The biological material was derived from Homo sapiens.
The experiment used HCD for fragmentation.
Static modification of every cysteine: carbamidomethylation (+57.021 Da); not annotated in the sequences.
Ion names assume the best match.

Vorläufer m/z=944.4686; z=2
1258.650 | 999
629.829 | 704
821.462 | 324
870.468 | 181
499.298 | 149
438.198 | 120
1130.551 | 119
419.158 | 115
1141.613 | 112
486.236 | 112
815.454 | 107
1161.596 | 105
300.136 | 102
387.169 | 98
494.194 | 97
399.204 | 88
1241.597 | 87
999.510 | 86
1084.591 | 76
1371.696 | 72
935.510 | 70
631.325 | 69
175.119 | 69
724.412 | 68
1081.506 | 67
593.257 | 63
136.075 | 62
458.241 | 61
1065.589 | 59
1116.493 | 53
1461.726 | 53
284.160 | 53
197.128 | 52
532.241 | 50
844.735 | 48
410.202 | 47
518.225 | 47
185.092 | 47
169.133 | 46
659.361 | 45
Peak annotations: 175.119 = y1 +R, 499.298 = y4 +PQV, 724.412 = y6 +PQ, 821.462 = y7 +P, 935.510 = y8 +N, 1161.596 = y10 +PE, 1258.650 = y11 +P, 629.829 = y11 2+, 169.133 = int. PV-CO, 185.092 = int. SP, 197.128 = int. PV, 284.160 = int. SPV, 438.198 = int. PPEN
Possible identities:
1. SSPVCVPPENPPQPQVR [0.90]
Modified residues: only the fixed ones
Intensity explained: 56%
Protein match: Interleukin-12 receptor subunit beta-1 (IL12RB1, P42701)
Position in protein: 226-242
Order taken from the database: S1-V6, P8-E9, P12-Q13, P14-V16